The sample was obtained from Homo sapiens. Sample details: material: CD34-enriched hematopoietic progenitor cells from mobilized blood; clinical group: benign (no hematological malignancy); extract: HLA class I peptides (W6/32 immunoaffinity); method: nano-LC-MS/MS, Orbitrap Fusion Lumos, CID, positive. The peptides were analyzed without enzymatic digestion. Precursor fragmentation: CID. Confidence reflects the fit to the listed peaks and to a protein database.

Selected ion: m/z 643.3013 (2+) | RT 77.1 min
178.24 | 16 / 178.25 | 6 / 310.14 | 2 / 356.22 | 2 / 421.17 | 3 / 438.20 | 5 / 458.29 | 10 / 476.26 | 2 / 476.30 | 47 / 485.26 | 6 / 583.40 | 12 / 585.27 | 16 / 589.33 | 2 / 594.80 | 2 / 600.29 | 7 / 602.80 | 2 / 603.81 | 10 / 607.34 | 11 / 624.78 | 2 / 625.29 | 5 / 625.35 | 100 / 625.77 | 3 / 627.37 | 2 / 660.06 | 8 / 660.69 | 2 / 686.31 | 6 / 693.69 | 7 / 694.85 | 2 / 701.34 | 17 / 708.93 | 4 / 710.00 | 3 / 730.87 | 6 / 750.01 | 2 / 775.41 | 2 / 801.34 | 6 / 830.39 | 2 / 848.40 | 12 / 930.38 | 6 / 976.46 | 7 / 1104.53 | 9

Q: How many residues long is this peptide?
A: 10 residues in total.

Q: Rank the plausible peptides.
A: LEIEDTFQQY 99%

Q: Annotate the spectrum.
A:
- y2, 310.14
- b3, 356.22
- y3-17, 421.17
- y3, 438.20
- b4, 485.26
- y4, 585.27
- b5, 600.29
- y5, 686.31
- b6, 701.34
- y6, 801.34
- b7-18, 830.39
- b7, 848.40
- y7, 930.38
- b8, 976.46

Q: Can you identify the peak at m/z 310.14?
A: Ion: y2. m/z: 310.14. Corresponds to the last 2 residues (QY), charge 1+.

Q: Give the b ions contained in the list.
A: b3, b4, b5, b6, b7 and b8.

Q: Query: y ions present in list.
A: y2, y3, y4, y5, y6 and y7.

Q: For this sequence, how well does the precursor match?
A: Since the calculated m/z is 643.3010, the error works out to +0.5 ppm.